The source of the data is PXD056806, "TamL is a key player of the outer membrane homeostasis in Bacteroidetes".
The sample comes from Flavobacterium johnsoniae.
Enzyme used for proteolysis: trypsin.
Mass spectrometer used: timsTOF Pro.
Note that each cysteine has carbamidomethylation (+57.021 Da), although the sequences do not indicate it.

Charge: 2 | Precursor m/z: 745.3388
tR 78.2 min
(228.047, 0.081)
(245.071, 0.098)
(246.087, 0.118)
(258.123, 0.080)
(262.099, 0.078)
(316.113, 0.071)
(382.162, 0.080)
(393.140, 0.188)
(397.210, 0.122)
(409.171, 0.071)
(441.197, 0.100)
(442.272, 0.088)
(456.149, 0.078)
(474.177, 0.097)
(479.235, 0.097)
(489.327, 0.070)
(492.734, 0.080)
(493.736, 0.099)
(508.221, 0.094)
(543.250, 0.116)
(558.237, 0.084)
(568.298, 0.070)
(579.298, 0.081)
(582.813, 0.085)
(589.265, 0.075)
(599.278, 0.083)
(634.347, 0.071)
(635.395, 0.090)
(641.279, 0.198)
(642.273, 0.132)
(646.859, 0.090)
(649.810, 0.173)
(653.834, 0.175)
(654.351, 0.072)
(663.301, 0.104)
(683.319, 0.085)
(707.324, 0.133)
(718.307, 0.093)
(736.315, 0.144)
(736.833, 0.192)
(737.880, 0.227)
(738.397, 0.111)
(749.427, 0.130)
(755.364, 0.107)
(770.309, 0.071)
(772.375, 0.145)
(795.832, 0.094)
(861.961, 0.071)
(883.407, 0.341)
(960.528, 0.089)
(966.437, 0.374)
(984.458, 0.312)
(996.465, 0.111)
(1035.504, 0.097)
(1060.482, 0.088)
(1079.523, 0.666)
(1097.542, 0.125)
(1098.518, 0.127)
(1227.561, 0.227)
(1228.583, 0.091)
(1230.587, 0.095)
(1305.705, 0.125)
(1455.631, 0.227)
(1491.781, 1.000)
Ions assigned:
ion	m/z
int(EAD)	316.113
y3+	393.140
b4+	397.210
y5-H2O+	589.265
b6+	641.279
y6-H2O+	718.307
y6+	736.315
prec-NH3++	736.833
b8+	883.407
b9-H2O+	966.437
b9+	984.458
b10-H2O+	1079.523
b10+	1097.542
b11+	1228.583
Assignment: PVEADEIETLMNE
Probability: 99%
Modifications: none
Elemental formula: C62H100N14O26S
Monoisotopic mass: 1488.6654 Da
Bond coverage: 7 of 12
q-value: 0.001
Species: Flavobacterium johnsoniae
Peptide ends: one end was not made by the enzyme